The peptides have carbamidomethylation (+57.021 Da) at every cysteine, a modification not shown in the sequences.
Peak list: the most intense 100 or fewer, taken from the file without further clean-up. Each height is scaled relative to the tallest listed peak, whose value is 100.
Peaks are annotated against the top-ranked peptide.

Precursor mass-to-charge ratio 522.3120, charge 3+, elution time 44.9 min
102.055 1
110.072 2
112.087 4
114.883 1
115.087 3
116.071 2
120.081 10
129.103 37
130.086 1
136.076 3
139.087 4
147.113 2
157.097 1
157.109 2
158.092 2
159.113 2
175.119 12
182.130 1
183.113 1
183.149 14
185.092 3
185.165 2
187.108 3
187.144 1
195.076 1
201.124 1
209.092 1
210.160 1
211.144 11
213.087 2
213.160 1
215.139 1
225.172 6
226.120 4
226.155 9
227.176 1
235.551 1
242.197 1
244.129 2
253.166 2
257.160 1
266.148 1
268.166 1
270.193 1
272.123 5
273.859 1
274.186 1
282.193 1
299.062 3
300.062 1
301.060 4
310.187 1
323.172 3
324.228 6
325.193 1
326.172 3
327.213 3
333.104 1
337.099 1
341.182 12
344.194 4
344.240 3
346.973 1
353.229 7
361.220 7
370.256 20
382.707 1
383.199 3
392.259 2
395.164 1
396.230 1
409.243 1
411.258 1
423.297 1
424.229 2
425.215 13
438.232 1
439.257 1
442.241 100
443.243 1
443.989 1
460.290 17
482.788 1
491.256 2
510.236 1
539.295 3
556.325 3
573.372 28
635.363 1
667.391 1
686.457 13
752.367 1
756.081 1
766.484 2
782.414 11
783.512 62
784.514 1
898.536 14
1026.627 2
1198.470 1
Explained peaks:
m/z 175.119: y1
m/z 274.186: y2
m/z 361.220: y3
m/z 460.290: y4
m/z 573.372: y5
m/z 686.457: y6
m/z 783.512: y7
m/z 392.259: y7++
m/z 898.536: y8
m/z 1026.627: y9
m/z 270.193: b2
m/z 327.213: b3
m/z 442.241: b4
m/z 539.295: b5
m/z 667.391: b6
m/z 782.414: b7
m/z 157.109: y1-H2O
m/z 158.092: y1-NH3
m/z 257.160: y2-NH3
m/z 344.194: y3-NH3
m/z 766.484: y7-NH3
m/z 253.166: b2-NH3
m/z 310.187: b3-NH3
m/z 424.229: b4-H2O
m/z 425.215: b4-NH3
m/z 325.193: b6-H2O++
m/z 382.707: b7-H2O++
m/z 383.199: b7-NH3++
m/z 242.197: a2
m/z 159.113: int. VS-CO
m/z 183.149: int. PL-CO
m/z 185.092: int. DP-CO
m/z 185.165: int. LV-CO
m/z 187.108: int. VS
m/z 211.144: int. PL
m/z 213.087: int. DP
m/z 213.160: int. LV
m/z 226.155: int. PK
m/z 227.176: int. LL
m/z 244.129: int. KD
m/z 324.228: int. PLL
m/z 326.172: int. DPL
m/z 341.182: int. DPK
m/z 423.297: int. PLLV
m/z 438.232: int. PKDP
m/z 439.257: int. DPLL
m/z 112.087: Imm-R-NH3
m/z 443.243: b4 isotope
m/z 784.514: y7 isotope
Likeliest peptide: RLGDPKDPLLVSVR 0.99
Modifications: none; Molecular formula: C69H121N21O20; Explained intensity: 73%; Bonds covered: 12 of 13; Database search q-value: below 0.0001; Source protein: Pyruvate, phosphate dikinase (ppdK, A0A0B7GVS2); Location: 85-98; Precursor neutral mass: 1563.914 Da; Order taken from the database: R1-L2

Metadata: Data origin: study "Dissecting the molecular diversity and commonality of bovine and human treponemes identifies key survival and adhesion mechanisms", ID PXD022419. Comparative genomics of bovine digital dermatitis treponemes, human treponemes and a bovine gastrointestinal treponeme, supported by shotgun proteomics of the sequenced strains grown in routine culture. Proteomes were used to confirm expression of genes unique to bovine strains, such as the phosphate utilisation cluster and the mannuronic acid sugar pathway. Recorded for this sample: material: cell pellet. Proteins were proteolysed with trypsin. Which instrument? Q Exactive.